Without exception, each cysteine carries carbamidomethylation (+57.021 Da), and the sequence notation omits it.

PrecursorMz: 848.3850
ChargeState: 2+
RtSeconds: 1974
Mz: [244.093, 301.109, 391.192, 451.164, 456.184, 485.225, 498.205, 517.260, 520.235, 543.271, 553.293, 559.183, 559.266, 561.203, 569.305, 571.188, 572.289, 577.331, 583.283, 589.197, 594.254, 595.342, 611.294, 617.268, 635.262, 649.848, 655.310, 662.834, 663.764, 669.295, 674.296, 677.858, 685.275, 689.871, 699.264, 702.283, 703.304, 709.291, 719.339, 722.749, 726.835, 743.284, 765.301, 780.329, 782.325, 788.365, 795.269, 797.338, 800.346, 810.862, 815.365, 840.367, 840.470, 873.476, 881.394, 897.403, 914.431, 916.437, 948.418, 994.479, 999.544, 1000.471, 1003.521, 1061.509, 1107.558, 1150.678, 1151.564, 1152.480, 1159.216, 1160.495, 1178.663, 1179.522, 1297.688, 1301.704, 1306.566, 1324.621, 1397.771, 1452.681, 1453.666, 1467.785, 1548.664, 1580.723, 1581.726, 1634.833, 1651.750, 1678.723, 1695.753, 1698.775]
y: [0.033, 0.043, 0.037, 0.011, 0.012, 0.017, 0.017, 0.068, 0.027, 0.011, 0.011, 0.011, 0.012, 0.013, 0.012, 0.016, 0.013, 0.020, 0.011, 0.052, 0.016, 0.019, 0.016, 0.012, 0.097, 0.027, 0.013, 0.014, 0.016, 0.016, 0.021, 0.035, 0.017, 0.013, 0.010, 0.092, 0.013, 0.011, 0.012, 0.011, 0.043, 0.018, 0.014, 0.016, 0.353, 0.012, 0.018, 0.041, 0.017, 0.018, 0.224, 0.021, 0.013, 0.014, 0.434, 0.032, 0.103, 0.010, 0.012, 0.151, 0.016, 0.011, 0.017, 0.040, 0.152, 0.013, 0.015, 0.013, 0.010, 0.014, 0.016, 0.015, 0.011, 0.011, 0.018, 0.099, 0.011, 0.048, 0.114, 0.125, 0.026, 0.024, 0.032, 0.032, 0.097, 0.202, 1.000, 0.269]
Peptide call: DQGAGCLIVFDESER [very strong, 99%]
Molecular formula: C70H110N20O27S
Mass error: -0.9 ppm
Explained intensity: 64%
Protein match: PCI domain-containing protein (PDIGIT_LOCUS8487, A0A9W4XS00)
Location: 379-393
Observed mass: 1694.755 Da
Specificity: one end was not made by the enzyme
Fragment assignments: 391.192 = y3 +SER | 520.235 = y4 +E | 635.262 = y5 +D | 782.325 = y6 +F | 881.394 = y7 +V | 994.479 = y8 +I | 1107.558 = y9 +L | 1324.621 = y11 +GC | 1452.681 = y13 +GA | 726.835 = y13^2 | 1580.723 = y14 +Q | 244.093 = b2 +DQ | 301.109 = b3 +G | 589.197 = b6 +AGC | 702.283 = b7 +L | 815.365 = b8 +I | 914.431 = b9 +V | 1061.509 = b10 +F | 765.301 = y6-NH3 | 571.188 = b6-H2O | 897.403 = b9-NH3 | 561.203 = a6 | 1695.753 = prec | 1581.726 = y14+i

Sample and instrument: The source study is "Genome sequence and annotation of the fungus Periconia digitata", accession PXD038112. Taxonomy: Periconia digitata. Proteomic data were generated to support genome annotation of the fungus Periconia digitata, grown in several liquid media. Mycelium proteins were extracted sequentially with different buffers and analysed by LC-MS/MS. Experimental condition: strain: Y3 (CNCM I-4278); material: mycelium. The sample was digested using trypsin. MS/MS acquired on timsTOF Pro.